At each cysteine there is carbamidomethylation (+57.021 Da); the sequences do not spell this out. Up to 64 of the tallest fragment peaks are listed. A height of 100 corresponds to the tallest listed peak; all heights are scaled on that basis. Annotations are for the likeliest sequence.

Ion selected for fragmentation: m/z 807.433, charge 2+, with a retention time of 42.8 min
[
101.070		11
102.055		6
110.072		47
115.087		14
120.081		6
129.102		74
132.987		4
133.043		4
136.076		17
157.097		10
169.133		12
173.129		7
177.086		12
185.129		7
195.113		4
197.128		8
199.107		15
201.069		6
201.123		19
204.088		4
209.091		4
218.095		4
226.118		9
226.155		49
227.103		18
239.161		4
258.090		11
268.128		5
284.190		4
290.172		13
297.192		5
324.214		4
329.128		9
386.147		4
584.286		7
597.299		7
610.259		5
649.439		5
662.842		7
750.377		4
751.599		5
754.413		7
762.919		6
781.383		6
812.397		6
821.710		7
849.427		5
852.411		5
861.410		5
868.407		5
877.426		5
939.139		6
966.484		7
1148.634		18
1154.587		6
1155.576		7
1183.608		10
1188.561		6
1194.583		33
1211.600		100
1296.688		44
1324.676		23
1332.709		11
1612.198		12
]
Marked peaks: y2 (177.086); y3 (290.172); b2 (185.129); b7 (754.413); b11 (1154.587); b12 (1211.600); b13 (1324.676); b13^2+ (662.842); b15^2+ (762.919); b12-17 (1194.583); b12-18^2+ (597.299); a12 (1183.608); Imm-Q (101.070); Imm-E (102.055)
Peptide: LAENGRLGNTQGIISA
How sure: 0.90
Modified residues: none
Chemical formula: C67H116N22O24
Calculated mass: 1612.8533 Da
Matched intensity: 31%
Bond coverage: 7 of 15
Protein: ATP synthase peripheral stalk subunit OSCP, mitochondrial (Atp5po, Q9DB20)
Location: 112-127
Protein's organism: Mus musculus
Precursor neutral mass: 1612.851 Da
Order taken from the database: L1-A2, E3-L7, G8-Q11

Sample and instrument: Sample species: Mus musculus. Prep note: protease digestion skipped. MS instrument: Q Exactive.